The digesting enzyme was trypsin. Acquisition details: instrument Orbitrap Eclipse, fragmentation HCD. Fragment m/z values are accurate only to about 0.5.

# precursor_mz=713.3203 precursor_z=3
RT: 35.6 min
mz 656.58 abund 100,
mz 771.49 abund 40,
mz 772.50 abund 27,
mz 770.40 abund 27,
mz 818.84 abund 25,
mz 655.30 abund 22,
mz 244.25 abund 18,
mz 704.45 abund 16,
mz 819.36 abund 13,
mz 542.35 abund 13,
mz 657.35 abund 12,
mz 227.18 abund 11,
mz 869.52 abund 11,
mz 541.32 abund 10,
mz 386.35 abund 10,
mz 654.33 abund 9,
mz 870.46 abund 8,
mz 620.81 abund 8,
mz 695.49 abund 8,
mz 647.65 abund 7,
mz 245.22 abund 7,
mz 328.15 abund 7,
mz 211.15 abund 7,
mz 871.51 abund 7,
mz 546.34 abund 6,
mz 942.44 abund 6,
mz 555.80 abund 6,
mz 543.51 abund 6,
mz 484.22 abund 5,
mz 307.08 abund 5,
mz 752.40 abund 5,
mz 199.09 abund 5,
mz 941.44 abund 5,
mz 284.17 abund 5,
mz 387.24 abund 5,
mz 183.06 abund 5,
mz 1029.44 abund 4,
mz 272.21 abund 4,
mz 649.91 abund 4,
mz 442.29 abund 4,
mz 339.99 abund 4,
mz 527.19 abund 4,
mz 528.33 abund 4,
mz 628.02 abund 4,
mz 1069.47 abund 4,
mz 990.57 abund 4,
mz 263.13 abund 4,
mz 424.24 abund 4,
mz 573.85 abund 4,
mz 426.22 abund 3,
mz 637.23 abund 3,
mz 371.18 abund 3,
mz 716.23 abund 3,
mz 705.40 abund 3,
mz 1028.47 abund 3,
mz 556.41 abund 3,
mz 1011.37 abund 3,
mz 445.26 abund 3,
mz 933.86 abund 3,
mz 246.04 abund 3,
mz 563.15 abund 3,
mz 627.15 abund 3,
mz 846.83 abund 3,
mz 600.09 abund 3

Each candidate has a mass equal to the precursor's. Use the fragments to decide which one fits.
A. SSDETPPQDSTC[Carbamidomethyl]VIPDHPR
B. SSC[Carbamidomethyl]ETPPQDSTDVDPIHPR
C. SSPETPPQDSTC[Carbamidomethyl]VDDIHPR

Candidate C. Tally of matched b and y ions: 4 for A, 2 for B and 12 for C.

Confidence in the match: 99%
Peaks accounted for: 244.25 is a3; 484.22 is b5-H2O; 637.23 is y5; 752.40 is y6; 770.40 is y13++; 818.84 is y14++; 869.52 is y15++; 1011.37 is y8